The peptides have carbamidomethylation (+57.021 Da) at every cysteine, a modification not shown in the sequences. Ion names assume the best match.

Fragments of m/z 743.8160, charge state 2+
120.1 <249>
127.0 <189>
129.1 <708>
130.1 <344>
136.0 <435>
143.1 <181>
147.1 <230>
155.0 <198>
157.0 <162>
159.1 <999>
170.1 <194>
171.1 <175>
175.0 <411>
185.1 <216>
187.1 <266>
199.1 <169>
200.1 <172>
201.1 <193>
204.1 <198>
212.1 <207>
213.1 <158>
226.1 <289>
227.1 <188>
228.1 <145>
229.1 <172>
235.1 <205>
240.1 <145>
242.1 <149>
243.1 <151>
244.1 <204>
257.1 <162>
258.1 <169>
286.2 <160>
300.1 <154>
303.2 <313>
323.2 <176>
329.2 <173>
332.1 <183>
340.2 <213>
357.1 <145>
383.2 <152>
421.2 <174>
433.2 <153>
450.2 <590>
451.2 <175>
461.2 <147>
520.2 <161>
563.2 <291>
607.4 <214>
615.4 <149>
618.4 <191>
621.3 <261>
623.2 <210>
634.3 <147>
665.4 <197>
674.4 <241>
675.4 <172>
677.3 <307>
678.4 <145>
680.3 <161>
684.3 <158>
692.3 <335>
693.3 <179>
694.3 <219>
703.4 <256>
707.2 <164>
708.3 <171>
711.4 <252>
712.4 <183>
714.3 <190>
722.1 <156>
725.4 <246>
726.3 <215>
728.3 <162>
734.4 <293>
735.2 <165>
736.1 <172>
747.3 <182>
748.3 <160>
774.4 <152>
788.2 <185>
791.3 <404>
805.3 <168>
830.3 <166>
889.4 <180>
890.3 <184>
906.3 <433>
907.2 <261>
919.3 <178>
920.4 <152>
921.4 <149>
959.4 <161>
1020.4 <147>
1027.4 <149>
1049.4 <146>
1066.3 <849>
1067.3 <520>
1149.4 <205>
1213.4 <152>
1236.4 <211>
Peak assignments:
* 175.0 = y1
* 303.2 = y2
* 450.2 = y3
* 563.2 = y4
* 677.3 = y5
* 791.3 = y6
* 906.3 = y7
* 1066.3 = y8
* 1213.4 = y9
* 607.4 = y9^2
* 421.2 = b3
* 157.0 = y1-18
* 889.4 = y7-17
* 1049.4 = y8-17
* 120.1 = imm F
* 451.2 = y3 13C
* 678.4 = y5 13C
* 1067.3 = y8 13C
ID: WSM(+15.99)CDNNLFQR, near certain, 99%
Modified residues: oxidation on M3
Formula: C62H91N19O20S2
Theoretical neutral mass: 1485.6129 Da
Mass error: +3.0 ppm
Cleavages seen: 9 of 10
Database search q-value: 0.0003
From protein: Uncharacterized protein (A0A913X4R9)
Location: 33-43
Organism: Exaiptasia diaphana
Observed mass: 1485.617 Da

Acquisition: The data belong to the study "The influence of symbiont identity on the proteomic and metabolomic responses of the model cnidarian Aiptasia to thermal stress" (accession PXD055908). The material is from Exaiptasia diaphana. Sample details: material: host tissue fraction (symbionts removed). Proteins were subjected to digestion with trypsin. Run on Orbitrap Fusion Lumos, fragmented with HCD. Fragment masses are of low resolution, good to about 0.5 m/z.